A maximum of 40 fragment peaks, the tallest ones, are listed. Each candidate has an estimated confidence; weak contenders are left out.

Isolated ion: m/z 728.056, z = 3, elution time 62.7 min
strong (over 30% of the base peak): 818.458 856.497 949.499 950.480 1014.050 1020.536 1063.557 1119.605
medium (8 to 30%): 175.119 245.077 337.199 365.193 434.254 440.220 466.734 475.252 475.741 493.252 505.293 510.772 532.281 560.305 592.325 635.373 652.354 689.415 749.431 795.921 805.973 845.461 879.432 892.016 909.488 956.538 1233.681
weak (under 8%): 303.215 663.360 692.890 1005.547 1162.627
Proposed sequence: GLGHQVATDALVAMEK[+56.0262]AMKR (confidence 0.90)
Theoretical neutral mass: 2181.1398 Da
Explained intensity: 74%
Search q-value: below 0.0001
From protein: RNA-splicing ligase RtcB homolog (RTCB, Q9Y3I0)
Protein positions: 264-283
Taxon: Homo sapiens
Observed mass: 2181.146 Da
Assigned peaks:
1020.536 → y8
950.480 → b10
949.499 → y7
1063.557 → b11
1119.605 → y9
818.458 → y6
475.741 → b10++
689.415 → y5
175.119 → y1
510.772 → y8++
440.220 → b9++
337.199 → a4
845.461 → y15++
505.293 → y4
879.432 → b9
493.252 → b5
560.305 → y9++
365.193 → b4
475.252 → y7++
592.325 → b6
909.488 → y16++
795.921 → y14++
532.281 → b11++
466.734 → b10-H2O++
434.254 → y3
663.360 → b7
1162.627 → b12
303.215 → y2

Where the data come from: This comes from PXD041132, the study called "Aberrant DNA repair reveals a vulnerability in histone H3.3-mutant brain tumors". Taxonomy: Homo sapiens. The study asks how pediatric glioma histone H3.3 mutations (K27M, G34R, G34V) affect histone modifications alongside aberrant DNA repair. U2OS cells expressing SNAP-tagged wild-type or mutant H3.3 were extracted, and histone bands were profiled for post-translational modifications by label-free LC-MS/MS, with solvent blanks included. Total extracts run on SDS-PAGE; histone and SNAP-H3.3 bands excised, propionylated, trypsin digested, C8 StageTip cleaned; C18 nanoLC 50-min gradient, Q Exactive HF DDA top10. Sample details: strain: U2OS; material: cells (histone gel bands from total extract). The peptides result from digestion with trypsin. Fragmentation was carried out by HCD, with Q Exactive HF as the instrument.